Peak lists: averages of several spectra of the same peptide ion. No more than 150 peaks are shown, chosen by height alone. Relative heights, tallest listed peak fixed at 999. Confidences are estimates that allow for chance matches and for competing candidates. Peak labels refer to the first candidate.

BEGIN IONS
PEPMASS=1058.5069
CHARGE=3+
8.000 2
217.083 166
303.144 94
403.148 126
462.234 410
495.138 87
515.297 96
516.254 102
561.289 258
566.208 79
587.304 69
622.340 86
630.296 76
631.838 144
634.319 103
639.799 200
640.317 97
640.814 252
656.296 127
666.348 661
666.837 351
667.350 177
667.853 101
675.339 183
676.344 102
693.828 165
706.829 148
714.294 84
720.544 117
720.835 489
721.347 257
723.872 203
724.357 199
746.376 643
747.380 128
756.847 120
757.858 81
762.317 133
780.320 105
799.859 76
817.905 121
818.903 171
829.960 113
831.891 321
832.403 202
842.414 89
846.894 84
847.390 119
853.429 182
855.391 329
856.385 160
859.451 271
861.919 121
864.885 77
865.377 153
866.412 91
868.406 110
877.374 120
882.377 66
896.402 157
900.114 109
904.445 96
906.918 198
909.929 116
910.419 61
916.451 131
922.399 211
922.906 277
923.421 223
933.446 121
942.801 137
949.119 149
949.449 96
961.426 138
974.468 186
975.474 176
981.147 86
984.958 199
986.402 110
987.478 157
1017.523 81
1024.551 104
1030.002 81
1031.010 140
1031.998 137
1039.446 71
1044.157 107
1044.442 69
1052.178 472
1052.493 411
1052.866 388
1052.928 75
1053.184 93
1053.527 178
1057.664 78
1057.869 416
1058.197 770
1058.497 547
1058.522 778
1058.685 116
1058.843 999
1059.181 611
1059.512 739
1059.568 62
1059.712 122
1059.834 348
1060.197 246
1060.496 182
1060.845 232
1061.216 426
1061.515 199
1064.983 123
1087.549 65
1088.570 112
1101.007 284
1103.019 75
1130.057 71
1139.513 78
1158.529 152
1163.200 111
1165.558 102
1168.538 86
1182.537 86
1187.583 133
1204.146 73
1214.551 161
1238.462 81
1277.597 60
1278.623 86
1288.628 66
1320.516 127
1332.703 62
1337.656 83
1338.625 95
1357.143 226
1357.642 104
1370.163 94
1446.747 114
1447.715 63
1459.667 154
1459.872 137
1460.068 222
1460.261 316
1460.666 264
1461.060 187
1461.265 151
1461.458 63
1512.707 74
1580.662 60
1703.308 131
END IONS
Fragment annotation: 462.234 [y4] | 561.289 [y5 +V] | 675.339 [y6 +N] | 746.376 [y7 +A] | 859.451 [y8 +I] | 974.468 [y9 +D] | 1087.549 [y10 +I] | 666.348 [y12(2+) +PF] | 1446.747 [y13 +D] | 723.872 [y13(2+)] | 831.891 [y15(2+) +SE] | 1370.163 [y25(2+)] | 1277.597 [b12] | 720.835 [b13(2+) +Y] | 799.859 [b15(2+) +AS] | 1214.551 [b22(2+)] | 842.414 [y8-NH3] | 1031.998 [y19-H2O(2+)] | 630.296 [b12-H2O(2+)] | 855.391 [b16-H2O(2+)] | 961.426 [b18-H2O(2+)] | 1052.493 [prec-H2O(3+)] | 1052.866 [prec-NH3(3+)] | 1058.497 [prec(3+)] | 403.148 [internal ASED] | 676.344 [y6 13C] | 721.347 [b13(2+) 13C] | 747.380 [y7 13C] | 832.403 [y15(2+) 13C] | 975.474 [y9 13C] | 1053.184 [prec-NH3(3+) 13C] | 1053.527 [prec-NH3(3+) 13C2] | 1058.843 [prec(3+) 13C] | 1059.181 [prec(3+) 13C2] | 1059.512 [prec(3+) 13C3]
Call: TVSFSHTGEFIAYASEDPFIDIANVETGR
Match probability: 0.90
Could also be: none found
PTMs: none
Monoisotopic mass: 3172.4989 Da
Share of listed intensity explained: 37%

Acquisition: The biological material was derived from Zea mays. Precursor fragmentation: CID.